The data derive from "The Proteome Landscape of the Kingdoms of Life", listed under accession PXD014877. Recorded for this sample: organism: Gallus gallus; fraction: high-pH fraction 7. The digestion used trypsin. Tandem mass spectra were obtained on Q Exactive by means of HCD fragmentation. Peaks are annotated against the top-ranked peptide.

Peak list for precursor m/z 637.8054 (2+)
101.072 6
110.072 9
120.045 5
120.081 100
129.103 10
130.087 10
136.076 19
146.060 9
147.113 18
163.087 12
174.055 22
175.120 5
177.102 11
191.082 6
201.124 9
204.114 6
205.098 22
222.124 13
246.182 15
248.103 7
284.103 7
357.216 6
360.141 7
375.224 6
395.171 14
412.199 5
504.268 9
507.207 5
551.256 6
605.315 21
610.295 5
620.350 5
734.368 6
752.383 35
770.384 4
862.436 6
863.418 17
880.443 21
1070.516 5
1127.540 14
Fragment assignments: 147.113 is y1 +K, 246.182 is y2 +V, 375.224 is y3 +E, 504.268 is y4 +E, 605.315 is y5 +T, 752.383 is y6 +F, 880.443 is y7 +Q, 1070.516 is y8 +W(+3.99), 1127.540 is y9 +G, 205.098 is b2 +FG, 395.171 is b3 +W(+3.99), 129.103 is y1-H2O, 130.087 is y1-NH3, 357.216 is y3-H2O, 734.368 is y6-H2O, 862.436 is y7-H2O, 863.418 is y7-NH3, 177.102 is a2, 248.103 is int. GW(+3.99), 360.141 is int. TEE, 507.207 is int. FTEE, 101.072 is imm(Q), 120.081 is imm(F)
Best match: FGW(+3.99)QFTEEVK
Conf.: 90%
Other candidates: n/a
Monoisotopic mass: 1273.5979 Da
Precursor mass error: -1.3 ppm
Intensity explained: 72%
Cleavages seen: 9 of 9
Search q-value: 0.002
Protein match: Thioredoxin reductase 1, cytoplasmic (TXNRD1, A0A8V0Y695)
Residues: 119-128
Taxon: Gallus gallus
Measured neutral mass: 1273.596 Da
Order not fixed by the main ion series: none